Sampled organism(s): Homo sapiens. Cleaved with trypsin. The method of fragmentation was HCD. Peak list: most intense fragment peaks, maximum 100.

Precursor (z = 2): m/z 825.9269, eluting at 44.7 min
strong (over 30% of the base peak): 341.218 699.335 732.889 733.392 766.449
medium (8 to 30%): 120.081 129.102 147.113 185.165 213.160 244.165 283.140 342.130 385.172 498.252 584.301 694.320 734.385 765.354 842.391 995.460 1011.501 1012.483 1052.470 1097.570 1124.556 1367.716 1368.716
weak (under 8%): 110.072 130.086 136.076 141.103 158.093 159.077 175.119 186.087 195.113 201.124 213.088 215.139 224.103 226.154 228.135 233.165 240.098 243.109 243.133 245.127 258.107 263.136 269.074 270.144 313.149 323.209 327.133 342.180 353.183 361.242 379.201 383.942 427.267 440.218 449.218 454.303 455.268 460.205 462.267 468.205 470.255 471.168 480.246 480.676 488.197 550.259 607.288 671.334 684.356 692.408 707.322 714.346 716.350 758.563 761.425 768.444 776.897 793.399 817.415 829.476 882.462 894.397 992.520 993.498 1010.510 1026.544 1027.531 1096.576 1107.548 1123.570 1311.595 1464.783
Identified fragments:
y1	147.113
y2	244.165
y3	341.218
y4	454.303
y7	766.449
y9	1010.510
y12	1367.716
y12 2+	684.356
y13	1464.783
y13 2+	732.889
b2	186.087
b3	283.140
y1-H2O	129.102
y1-NH3	130.086
y2-H2O	226.154
y3-H2O	323.209
y9-NH3	993.498
a2	158.093
int. PSQ	313.149
int. EDP	342.130
int. PPF	342.180
int. PPFL	455.268
int. PPFLED	699.335
Imm-F	120.081
y13 2+ 13C	733.392
y12 13C	1368.716
Peptide candidates: {"NAPPFLEDPSQLPPK picked at isotope +1": "strong"}
Chemical formula: C76H116N18O23
Calculated monoisotopic mass: 1648.8461 Da
Intensity explained: 52%
Backbone bonds with an ion: 8 of 14
Protein: Mitochondrial import inner membrane translocase subunit Tim17-B (TIMM17B, O60830)
Residues: 143-157
Observed mass: 1649.839 Da (M+1 peak)
Order not fixed by the main ion series: N1-A2, P4-L6, E7-D8, P9-Q11